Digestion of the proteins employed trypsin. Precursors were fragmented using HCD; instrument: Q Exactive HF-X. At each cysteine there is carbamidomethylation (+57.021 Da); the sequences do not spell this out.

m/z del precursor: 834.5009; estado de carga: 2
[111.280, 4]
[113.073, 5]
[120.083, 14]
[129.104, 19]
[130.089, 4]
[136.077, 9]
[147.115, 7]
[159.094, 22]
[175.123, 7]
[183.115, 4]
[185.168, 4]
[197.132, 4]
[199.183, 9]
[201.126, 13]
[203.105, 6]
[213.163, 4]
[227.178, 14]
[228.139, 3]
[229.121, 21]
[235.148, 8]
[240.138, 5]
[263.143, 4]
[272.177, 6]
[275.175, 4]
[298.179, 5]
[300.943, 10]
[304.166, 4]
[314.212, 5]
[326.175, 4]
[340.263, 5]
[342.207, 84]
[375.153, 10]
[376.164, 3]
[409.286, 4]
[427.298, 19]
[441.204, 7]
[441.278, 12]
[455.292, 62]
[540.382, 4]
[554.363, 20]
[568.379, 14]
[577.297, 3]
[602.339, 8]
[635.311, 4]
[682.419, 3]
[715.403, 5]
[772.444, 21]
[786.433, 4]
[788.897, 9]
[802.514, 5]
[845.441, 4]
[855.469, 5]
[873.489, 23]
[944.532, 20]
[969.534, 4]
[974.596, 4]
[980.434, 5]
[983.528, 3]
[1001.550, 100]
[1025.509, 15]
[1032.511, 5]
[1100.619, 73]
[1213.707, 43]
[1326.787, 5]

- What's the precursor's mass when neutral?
  Applying (m/z − 1.00728) × 2 yields 1666.987 Da.

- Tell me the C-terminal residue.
  The residue is arginine (R).

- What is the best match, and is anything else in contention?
  IDLIIVGATGLNAIER 0.99

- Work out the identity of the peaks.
  175.12 y1, 185.17 IV-CO internal, 199.18 LI-CO internal, 201.13 a2, 213.16 IV internal, 227.18 LI internal, 228.14 LN internal, 229.12 b2, 304.17 y2, 314.21 a3, 340.26 LII internal, 342.21 b3, 427.30 a4, 455.29 b4, 540.38 a5, 568.38 b5, 602.34 y5, 772.44 y7, 873.49 y8, 944.53 y9, 1001.55 y10, 1100.62 y11, 1213.71 y12, 1326.79 y13

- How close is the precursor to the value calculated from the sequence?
  Computed m/z 834.4882, giving +15.3 ppm error.

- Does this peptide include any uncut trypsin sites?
  Zero missed sites.